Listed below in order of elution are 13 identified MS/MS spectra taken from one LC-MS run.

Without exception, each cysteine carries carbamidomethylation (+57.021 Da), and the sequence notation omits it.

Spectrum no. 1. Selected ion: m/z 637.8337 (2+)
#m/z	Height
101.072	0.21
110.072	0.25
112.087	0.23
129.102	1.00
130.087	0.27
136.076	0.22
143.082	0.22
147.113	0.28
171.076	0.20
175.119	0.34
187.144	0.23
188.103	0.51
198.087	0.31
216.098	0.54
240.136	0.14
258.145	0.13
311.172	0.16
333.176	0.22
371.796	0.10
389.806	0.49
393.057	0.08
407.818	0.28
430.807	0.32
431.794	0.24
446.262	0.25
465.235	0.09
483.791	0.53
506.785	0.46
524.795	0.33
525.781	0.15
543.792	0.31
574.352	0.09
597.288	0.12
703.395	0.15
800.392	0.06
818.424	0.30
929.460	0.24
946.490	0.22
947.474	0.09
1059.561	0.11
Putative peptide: NTIQDEKIGEK
Confidence: high
Molecular formula: C53H91N15O21
Intensity explained: 48%
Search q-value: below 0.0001
Measured neutral mass: 1273.653 Da
What each peak is: 101.072 immonium Q, 129.102 y(1)-H2O, 130.087 y(1)-NH3, 147.113 y(1), 188.103 a(2), 198.087 b(2)-H2O, 216.098 b(2), 258.145 y(2)-H2O, 311.172 b(3)-H2O, 333.176 y(3), 446.262 y(4), 465.235 y(8)-NH3++, 574.352 y(5), 703.395 y(6), 818.424 y(7), 929.460 y(8)-NH3, 946.490 y(8), 1059.561 y(9)

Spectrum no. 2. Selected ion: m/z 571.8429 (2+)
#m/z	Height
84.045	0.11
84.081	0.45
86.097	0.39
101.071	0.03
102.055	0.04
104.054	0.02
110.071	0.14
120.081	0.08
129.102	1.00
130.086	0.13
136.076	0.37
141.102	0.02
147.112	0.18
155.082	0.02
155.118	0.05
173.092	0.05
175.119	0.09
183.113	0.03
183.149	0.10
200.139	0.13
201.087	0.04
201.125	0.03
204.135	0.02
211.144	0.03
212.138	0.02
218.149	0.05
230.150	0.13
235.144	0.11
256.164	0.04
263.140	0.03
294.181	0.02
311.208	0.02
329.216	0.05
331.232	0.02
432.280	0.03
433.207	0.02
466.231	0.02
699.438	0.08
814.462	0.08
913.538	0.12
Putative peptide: TKVDGPLTLAK
Confidence: high
Molecular formula: C51H91N13O16
Intensity explained: 67%
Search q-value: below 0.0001
Measured neutral mass: 1141.671 Da
What each peak is: 84.081 immonium K-NH3, 86.097 immonium L/I, 129.102 y(1)-H2O, 130.086 y(1)-NH3, 147.112 y(1), 200.139 y(2)-H2O, 201.125 y(2)-NH3, 212.138 b(2)-H2O, 218.149 y(2), 230.150 b(2), 311.208 b(3)-H2O, 329.216 b(3), 331.232 y(3), 432.280 y(4), 699.438 y(7), 814.462 y(8), 913.538 y(9)

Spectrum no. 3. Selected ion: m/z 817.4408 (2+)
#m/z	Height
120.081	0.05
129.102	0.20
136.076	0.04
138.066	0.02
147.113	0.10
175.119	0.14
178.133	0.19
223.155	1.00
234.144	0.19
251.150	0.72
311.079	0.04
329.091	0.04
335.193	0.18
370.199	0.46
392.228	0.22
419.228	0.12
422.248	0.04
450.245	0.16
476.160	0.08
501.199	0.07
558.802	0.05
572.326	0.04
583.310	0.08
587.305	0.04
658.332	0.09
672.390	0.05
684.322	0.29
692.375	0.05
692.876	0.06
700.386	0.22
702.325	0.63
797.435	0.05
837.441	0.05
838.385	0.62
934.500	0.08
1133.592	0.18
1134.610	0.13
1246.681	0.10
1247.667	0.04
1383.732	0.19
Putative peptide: HIHLAQHLTTFTSK
Confidence: high
Molecular formula: C74H116N22O20
Intensity explained: 63%
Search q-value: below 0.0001
Measured neutral mass: 1632.867 Da
What each peak is: 120.081 immonium F, 129.102 y(1)-H2O, 147.113 y(1), 223.155 a(2), 234.144 y(2), 251.150 b(2), 335.193 y(3), 370.199 b(3)-H2O, 419.228 b(7)++, 450.245 internal HLAQ, 572.326 b(5), 583.310 y(5), 672.390 a(6), 692.375 y(12)++, 692.876 y(12)++ isotope, 700.386 b(6), 797.435 y(7), 837.441 b(7), 934.500 y(8), 1133.592 y(10), 1134.610 b(10)-H2O, 1246.681 y(11), 1383.732 y(12)

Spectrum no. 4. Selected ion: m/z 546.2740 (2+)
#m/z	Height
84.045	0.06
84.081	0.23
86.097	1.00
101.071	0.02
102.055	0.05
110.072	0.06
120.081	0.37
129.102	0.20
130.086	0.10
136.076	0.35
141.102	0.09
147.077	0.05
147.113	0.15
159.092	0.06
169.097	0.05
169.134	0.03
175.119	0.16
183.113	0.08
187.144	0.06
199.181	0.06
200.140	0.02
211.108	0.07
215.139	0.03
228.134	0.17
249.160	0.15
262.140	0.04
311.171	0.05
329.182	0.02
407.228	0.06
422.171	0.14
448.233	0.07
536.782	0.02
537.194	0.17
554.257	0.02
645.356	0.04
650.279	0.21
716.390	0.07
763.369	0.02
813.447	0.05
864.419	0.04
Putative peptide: LNTIIDCDK
Confidence: high
Molecular formula: C45H78N12O17S
Intensity explained: 58%
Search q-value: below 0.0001
Measured neutral mass: 1090.533 Da
What each peak is: 84.081 immonium K-NH3, 86.097 immonium L/I, 129.102 y(1)-H2O, 130.086 y(1)-NH3, 147.113 y(1), 187.144 internal TI-CO, 200.140 a(2), 211.108 b(2)-NH3, 215.139 internal TI, 228.134 b(2), 262.140 y(2), 311.171 b(3)-H2O, 329.182 b(3), 422.171 y(3), 537.194 y(4), 650.279 y(5), 763.369 y(6), 864.419 y(7)

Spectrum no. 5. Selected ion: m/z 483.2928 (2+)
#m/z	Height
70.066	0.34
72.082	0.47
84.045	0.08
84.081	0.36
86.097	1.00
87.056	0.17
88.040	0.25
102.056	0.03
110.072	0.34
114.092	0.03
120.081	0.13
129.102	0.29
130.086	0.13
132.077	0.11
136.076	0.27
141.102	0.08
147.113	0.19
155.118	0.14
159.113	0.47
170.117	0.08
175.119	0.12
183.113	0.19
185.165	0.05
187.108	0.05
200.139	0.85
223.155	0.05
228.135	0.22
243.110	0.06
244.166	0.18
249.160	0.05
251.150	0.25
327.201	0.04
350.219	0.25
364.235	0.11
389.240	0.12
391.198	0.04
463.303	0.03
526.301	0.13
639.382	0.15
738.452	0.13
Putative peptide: NLVLHLEK
Confidence: high
Molecular formula: C44H76N12O12
Intensity explained: 67%
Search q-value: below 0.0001
Measured neutral mass: 964.571 Da
What each peak is: 72.082 immonium V, 84.045 immonium E-H2O, 84.081 immonium K-NH3, 86.097 immonium L/I, 87.056 a(1), 102.056 immonium E, 110.072 immonium H, 129.102 y(1)-H2O, 130.086 y(1)-NH3, 147.113 y(1), 200.139 a(2), 223.155 internal LH-CO, 228.135 b(2), 251.150 internal LH, 327.201 b(3), 350.219 internal VLH, 364.235 internal LHL, 389.240 y(3), 463.303 internal LVLH, 526.301 y(4), 639.382 y(5), 738.452 y(6)

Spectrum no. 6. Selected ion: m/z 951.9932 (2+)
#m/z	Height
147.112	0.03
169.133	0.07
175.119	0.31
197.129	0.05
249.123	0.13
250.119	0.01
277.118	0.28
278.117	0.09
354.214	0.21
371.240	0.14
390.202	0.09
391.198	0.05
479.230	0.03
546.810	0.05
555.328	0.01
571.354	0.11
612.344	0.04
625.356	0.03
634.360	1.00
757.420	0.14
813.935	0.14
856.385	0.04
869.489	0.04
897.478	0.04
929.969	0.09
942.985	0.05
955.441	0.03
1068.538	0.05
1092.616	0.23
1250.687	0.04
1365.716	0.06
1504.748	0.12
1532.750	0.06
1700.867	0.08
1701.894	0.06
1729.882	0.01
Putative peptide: FELMDGTPVRGESIPVR
Confidence: high
Molecular formula: C83H135N23O26S
Intensity explained: 83%
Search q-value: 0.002
Measured neutral mass: 1901.972 Da
What each peak is: 169.133 internal PV-CO, 175.119 y(1), 197.129 internal PV, 249.123 a(2), 277.118 b(2), 354.214 y(3)-NH3, 371.240 y(3), 390.202 b(3), 546.810 y(10)-NH3++, 555.328 y(10)++, 571.354 y(5), 625.356 y(12)-H2O++, 634.360 y(12)++, 757.420 y(7), 813.935 y(15)++, 942.985 parent-H2O++, 1092.616 y(10)-NH3, 1250.687 y(12)-NH3, 1365.716 y(13)-NH3, 1504.748 a(14), 1532.750 b(14)

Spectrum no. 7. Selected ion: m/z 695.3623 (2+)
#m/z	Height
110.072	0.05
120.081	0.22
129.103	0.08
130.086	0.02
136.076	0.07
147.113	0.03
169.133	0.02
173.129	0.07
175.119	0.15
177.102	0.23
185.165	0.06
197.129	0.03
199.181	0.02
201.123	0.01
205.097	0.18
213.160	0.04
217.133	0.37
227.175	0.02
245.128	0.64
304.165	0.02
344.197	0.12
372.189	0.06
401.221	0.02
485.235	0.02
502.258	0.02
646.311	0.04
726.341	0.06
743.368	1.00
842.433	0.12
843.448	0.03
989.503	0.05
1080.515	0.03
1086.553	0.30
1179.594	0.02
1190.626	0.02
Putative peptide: GFVPFVPGSPTER
Confidence: high
Molecular formula: C65H96N16O18
Intensity explained: 87%
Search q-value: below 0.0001
Measured neutral mass: 1388.710 Da
What each peak is: 120.081 immonium F, 169.133 internal VP-CO, 175.119 y(1), 177.102 a(2), 197.129 internal VP, 205.097 b(2), 217.133 internal PF-CO, 245.128 internal PF, 304.165 b(3), 344.197 internal FVP, 372.189 y(7)++, 401.221 b(4), 485.235 y(4)-NH3, 502.258 y(4), 646.311 y(6), 726.341 y(7)-NH3, 743.368 y(7), 842.433 y(8), 989.503 y(9), 1086.553 b(11)

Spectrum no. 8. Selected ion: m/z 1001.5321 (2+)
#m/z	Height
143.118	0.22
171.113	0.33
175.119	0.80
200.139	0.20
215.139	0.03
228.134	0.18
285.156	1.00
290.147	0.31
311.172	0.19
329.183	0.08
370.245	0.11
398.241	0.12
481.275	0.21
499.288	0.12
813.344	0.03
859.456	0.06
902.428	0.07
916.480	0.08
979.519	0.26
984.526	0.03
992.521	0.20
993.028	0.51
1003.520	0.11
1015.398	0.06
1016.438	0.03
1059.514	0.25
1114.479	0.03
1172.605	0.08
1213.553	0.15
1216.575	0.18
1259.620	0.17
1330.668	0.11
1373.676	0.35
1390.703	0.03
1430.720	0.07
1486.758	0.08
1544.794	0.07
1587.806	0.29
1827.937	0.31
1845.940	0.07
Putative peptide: AVNITINSIGTELTREDR
Confidence: fairly high
Molecular formula: C83H144N26O31
Intensity explained: 83%
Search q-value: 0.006
Measured neutral mass: 2001.050 Da
What each peak is: 143.118 a(2), 171.113 b(2), 175.119 y(1), 200.139 internal NI-CO, 215.139 internal IT, 228.134 internal NI, 285.156 b(3), 290.147 y(2), 311.172 internal NIT-H2O, 329.183 internal NIT, 370.245 a(4), 398.241 b(4), 481.275 b(5)-H2O, 499.288 b(5), 859.456 y(15)++, 916.480 y(16)++, 992.521 parent-H2O++, 993.028 parent-NH3++, 1059.514 y(9)-NH3, 1172.605 y(10)-NH3, 1259.620 y(11)-NH3, 1373.676 y(12)-NH3, 1390.703 y(12), 1486.758 y(13)-NH3, 1587.806 y(14)-NH3, 1827.937 b(17)

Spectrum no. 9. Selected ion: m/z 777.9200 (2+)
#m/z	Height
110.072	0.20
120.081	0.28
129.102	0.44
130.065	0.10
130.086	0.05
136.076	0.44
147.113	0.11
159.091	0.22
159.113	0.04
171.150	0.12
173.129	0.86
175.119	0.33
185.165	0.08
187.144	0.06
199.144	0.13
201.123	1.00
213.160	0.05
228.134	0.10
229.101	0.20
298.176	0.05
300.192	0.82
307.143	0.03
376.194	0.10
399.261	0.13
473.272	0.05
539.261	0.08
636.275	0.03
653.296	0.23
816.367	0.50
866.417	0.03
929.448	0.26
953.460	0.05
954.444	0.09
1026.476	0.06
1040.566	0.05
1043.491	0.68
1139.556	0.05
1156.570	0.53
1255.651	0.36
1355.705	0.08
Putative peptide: SIVVLNLYNYGSGR
Confidence: high
Molecular formula: C70H111N19O21
Intensity explained: 76%
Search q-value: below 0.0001
Measured neutral mass: 1553.825 Da
What each peak is: 136.076 immonium Y, 171.150 internal VV-CO, 173.129 a(2), 175.119 y(1), 185.165 internal IV-CO, 199.144 internal VV, 201.123 b(2), 213.160 internal IV, 228.134 internal LN, 300.192 b(3), 376.194 y(4), 399.261 b(4), 539.261 y(5), 636.275 y(6)-NH3, 653.296 y(6), 816.367 y(7), 929.448 y(8), 1043.491 y(9), 1139.556 y(10)-NH3, 1156.570 y(10), 1255.651 y(11)

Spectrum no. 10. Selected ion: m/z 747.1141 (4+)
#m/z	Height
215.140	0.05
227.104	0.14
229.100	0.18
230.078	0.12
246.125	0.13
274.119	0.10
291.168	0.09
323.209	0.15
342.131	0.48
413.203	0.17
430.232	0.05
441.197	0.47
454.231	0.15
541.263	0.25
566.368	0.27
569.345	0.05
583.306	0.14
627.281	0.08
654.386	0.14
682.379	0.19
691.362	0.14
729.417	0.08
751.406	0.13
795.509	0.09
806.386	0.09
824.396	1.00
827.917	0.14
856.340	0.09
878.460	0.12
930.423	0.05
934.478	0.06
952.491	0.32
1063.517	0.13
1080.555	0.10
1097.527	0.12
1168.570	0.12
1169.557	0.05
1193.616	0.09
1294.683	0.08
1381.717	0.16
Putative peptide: KLPEDVWGGDAYSWSTLQKPWSYGSK
Confidence: high
Molecular formula: C139H197N33O41
Intensity explained: 77%
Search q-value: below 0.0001
Measured neutral mass: 2984.427 Da
What each peak is: 215.140 internal TL, 227.104 internal PE, 230.078 internal GGD, 246.125 internal SW-CO, 274.119 internal SW, 291.168 y(3), 342.131 internal PED, 430.232 internal STLQ, 441.197 internal PEDV, 454.231 y(4), 541.263 y(5), 583.306 b(5), 627.281 internal PEDVW, 654.386 a(6), 682.379 b(6), 691.362 y(12)++, 806.386 y(7)-H2O, 824.396 y(7), 827.917 y(14)++, 934.478 y(8)-H2O, 952.491 y(8), 1063.517 y(9)-NH3, 1080.555 y(9), 1097.527 b(10), 1168.570 b(11), 1294.683 y(11), 1381.717 y(12)

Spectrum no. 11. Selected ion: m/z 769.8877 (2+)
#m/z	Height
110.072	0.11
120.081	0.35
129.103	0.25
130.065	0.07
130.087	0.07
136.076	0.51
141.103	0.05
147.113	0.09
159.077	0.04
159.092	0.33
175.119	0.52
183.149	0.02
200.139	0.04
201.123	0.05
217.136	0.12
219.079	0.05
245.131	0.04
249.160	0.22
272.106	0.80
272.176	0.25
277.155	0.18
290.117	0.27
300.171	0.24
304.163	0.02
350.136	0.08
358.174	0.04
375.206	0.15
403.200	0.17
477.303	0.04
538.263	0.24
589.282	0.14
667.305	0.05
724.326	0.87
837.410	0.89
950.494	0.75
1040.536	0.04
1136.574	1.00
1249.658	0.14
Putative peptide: ASMIWIIGEYAER
Confidence: high
Molecular formula: C70H107N17O20S
Intensity explained: 83%
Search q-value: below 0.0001
Measured neutral mass: 1537.761 Da
What each peak is: 136.076 immonium Y, 159.077 b(2), 159.092 immonium W, 175.119 y(1), 217.136 internal MI-CO, 219.079 internal SM, 245.131 internal MI, 272.106 b(3)-H2O, 272.176 internal IW-CO, 290.117 b(3), 300.171 internal IW, 304.163 y(2), 350.136 internal GEY, 358.174 y(3)-NH3, 375.206 a(4), 403.200 b(4), 538.263 y(4), 589.282 b(5), 667.305 y(5), 724.326 y(6), 837.410 y(7), 950.494 y(8), 1136.574 y(9), 1249.658 y(10)

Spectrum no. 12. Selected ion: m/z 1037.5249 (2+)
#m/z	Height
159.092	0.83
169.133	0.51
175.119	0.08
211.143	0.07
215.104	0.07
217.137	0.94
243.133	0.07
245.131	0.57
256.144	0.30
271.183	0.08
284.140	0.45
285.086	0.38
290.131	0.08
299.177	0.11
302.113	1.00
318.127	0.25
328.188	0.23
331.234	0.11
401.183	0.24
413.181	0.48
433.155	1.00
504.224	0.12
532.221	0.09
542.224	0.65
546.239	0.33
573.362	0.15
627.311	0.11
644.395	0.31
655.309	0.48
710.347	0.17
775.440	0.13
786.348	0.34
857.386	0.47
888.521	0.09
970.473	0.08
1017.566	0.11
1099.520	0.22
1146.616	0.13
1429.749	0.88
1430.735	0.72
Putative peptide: IMWDVPWEELMALELAK
Confidence: high
Molecular formula: C97H148N20O26S2
Intensity explained: 58%
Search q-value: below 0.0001
Measured neutral mass: 2073.035 Da
What each peak is: 159.092 immonium W, 217.137 a(2), 245.131 b(2), 331.234 y(3), 401.183 internal WDV, 413.181 internal PWE, 433.155 internal MWD, 532.221 internal MWDV, 542.224 internal PWEE, 546.239 b(4), 573.362 y(5), 644.395 y(6), 655.309 internal PWEEL, 775.440 y(7), 786.348 internal PWEELM, 888.521 y(8), 1017.566 y(9), 1146.616 y(10), 1429.749 y(12)

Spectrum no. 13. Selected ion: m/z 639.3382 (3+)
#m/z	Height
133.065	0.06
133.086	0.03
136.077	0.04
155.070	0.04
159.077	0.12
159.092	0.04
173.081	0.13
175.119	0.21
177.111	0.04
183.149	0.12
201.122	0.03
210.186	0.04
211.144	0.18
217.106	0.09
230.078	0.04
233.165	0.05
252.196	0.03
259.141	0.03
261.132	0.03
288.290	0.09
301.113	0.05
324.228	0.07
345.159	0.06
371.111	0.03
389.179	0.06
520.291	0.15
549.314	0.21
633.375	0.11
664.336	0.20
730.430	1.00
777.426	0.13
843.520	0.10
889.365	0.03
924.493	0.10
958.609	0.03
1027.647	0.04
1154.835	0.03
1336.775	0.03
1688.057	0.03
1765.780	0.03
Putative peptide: DANDSLICALIPLLMTR
Confidence: fairly high
Molecular formula: C82H142N22O26S2
Intensity explained: 60%
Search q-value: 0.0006
Measured neutral mass: 1914.993 Da
What each peak is: 159.077 a(2), 175.119 y(1), 183.149 internal IP-CO, 201.122 internal SL, 211.144 internal IP, 230.078 internal ND, 259.141 y(2)-NH3, 301.113 b(3), 324.228 internal LIP, 345.159 internal ICA, 520.291 y(4), 633.375 y(5), 730.430 y(6), 843.520 y(7), 889.365 b(8), 1027.647 y(9)

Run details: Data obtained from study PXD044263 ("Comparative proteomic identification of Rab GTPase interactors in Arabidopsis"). organism=Arabidopsis thaliana. Sample conditions: strain: Col-0; material: roots; treatment: naphthyl acetic acid; dose: 5 µM; time: 3 days after treatment (17 days growth); medium: 0.3x Murashige and Skoog, 1% sucrose, liquid; extract: anti-GFP co-immunoprecipitation of crosslinked microsomes. Proteins were subjected to digestion with trypsin. Spectrometer: Q Exactive.